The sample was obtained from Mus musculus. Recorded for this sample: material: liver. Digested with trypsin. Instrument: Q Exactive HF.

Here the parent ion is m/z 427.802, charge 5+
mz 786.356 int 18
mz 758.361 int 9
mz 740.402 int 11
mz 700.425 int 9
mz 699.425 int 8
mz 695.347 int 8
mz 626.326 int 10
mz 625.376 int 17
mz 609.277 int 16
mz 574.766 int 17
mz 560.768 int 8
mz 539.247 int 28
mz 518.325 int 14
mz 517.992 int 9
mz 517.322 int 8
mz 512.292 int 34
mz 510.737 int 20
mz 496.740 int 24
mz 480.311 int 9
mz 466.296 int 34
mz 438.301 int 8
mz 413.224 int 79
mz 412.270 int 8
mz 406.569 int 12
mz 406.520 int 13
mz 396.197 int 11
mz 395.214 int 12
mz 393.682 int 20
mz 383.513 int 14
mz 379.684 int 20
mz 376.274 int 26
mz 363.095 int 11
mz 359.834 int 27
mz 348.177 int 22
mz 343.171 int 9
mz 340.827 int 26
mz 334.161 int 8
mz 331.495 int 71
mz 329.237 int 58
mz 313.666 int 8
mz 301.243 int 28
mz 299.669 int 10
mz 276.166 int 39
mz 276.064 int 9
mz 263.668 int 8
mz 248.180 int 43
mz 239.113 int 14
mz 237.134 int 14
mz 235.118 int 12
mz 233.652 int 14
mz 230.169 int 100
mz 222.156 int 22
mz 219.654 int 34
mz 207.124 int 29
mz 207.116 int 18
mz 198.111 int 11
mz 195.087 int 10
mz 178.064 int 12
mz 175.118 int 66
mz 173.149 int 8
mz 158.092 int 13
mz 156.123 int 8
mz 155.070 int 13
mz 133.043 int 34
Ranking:
1) (tmt)-VHC(cam)C(cam)PHGASC(cam)DLVHTR, 99%
Modifications: a TMT 6/10/11-plex tag on the N-terminus, carbamidomethylation on C3, carbamidomethylation on C4 and carbamidomethylation on C10 | Matched intensity: 67% | Bond coverage: 13 of 15 | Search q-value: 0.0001 | Source protein: Progranulin (Grn, P28798) | Residues the ladder does not order: P5-H6, S9-C10
Identified fragments:
133.043 → imm(C(cam))
158.092 → y1-NH3
175.118 → y1
195.087 → int. HG
198.111 → y3-H2O^2
207.116 → y3^2
207.124 → int. PH-CO
230.169 → whole tag
233.652 → b2^2
235.118 → int. PH
237.134 → int. VH
239.113 → int. HT
276.064 → int. C(cam)D
276.166 → y2
301.243 → a1
313.666 → b3^2
329.237 → b1
340.827 → b6^3
359.834 → b7^3
363.095 → int. SC(cam)D
383.513 → b8^3
393.682 → b4^2
395.214 → y3-H2O
396.197 → y3-NH3
413.224 → y3
438.301 → a2
466.296 → b2
510.737 → b6^2
512.292 → y4
539.247 → b7^2
574.766 → b8^2
609.277 → b9-H2O^2
625.376 → y5
626.326 → b3
740.402 → y6
758.361 → a4
786.356 → b4